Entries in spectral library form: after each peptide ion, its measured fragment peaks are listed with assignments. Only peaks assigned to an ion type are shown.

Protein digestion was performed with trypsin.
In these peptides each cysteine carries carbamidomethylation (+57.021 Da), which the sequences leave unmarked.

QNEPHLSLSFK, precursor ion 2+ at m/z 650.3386
101.072	18	a1+
102.055	7	immonium E
110.072	18	immonium H
120.081	38	immonium F
129.102	40	y1-H2O+
130.087	33	y1-NH3+
147.113	45	y1+
173.128	7	int LS-CO
201.124	2	int LS
207.126	2	int PH-CO
225.099	19	b2-H2O+
226.082	20	b2-NH3+
235.118	13	int PH
243.109	20	b2+
294.182	25	y2+
348.203	2	int PHL
354.140	22	b3-H2O+
355.127	8	b3-NH3+
372.150	16	b3+
381.213	21	y3+
416.240	3	y7++
464.768	22	y8++
494.297	8	y4+
494.744	3	b9-H2O++
520.284	6	y9-H2O++
581.331	32	y5+
588.250	8	b5-H2O+
589.237	23	b5-NH3+
641.334	56	precursor-H2O++
641.828	100	precursor-NH3++
694.415	25	y6+
701.331	5	b6-H2O+
702.324	12	b6-NH3+
831.469	14	y7+
902.442	6	b8-NH3+
910.516	6	y8-H2O+
928.528	50	y8+
989.467	8	b9-NH3+
Reliability: 99%

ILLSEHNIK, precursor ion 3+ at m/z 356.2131
84.081	4	immonium K-NH3
86.097	100	immonium L/I
110.072	3	immonium H
129.102	6	y1-H2O+
130.086	4	y1-NH3+
147.113	4	y1+
199.180	29	a2+
227.175	7	b2+
252.109	1	int HN
354.141	1	int SEH
364.189	8	y6++
374.241	3	y3+
420.732	7	y7++
468.184	5	int SEHN
477.276	1	y8++
511.301	7	y4+
640.339	5	y5+
727.373	18	y6+
Reliability: 99%